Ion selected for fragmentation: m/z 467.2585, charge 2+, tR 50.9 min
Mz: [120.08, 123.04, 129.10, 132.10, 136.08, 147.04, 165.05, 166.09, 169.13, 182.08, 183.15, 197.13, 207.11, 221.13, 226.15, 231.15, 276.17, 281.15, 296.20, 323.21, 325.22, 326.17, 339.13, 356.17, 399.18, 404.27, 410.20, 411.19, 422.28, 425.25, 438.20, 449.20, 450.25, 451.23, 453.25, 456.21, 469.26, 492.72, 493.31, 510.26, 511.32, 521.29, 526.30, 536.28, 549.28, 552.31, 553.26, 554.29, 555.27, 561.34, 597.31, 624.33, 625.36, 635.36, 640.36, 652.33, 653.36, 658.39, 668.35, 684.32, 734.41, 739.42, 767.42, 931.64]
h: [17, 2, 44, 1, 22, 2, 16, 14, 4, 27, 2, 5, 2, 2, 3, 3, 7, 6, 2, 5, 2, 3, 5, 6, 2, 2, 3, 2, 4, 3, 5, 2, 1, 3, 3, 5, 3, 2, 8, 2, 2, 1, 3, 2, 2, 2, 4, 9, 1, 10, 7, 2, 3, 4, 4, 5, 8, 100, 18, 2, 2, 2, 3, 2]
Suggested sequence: TPQGGIVVY
Chance of being right: 0.90
Modifications: none
Chemical formula: C43H68N10O13
Mass error: +6.1 ppm
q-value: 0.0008
Taxon: Homo sapiens
Annotation:
| m/z | ion |
|---|---|
| 182.08 | y1 |
| 136.08 | immonium Y |
| 554.29 | b6 |
| 653.36 | b7 |
| 281.15 | y2 |
| 635.36 | b7-H2O |
| 625.36 | a7 |
| 526.30 | a6 |
| 734.41 | b8-H2O |
| 536.28 | b6-H2O |

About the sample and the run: The sample was obtained from Homo sapiens. Recorded for this sample: strain: C1R.B*35:01; material: B-lymphoblastoid cells; genotype: transfected with HLA-B*35:01; treatment: uninfected; extract: HLA class I peptides immunopurified with W6/32 antibody; fraction: pool 5. The peptides under study were measured in the absence of a protease digestion step. Data acquired on Q Exactive.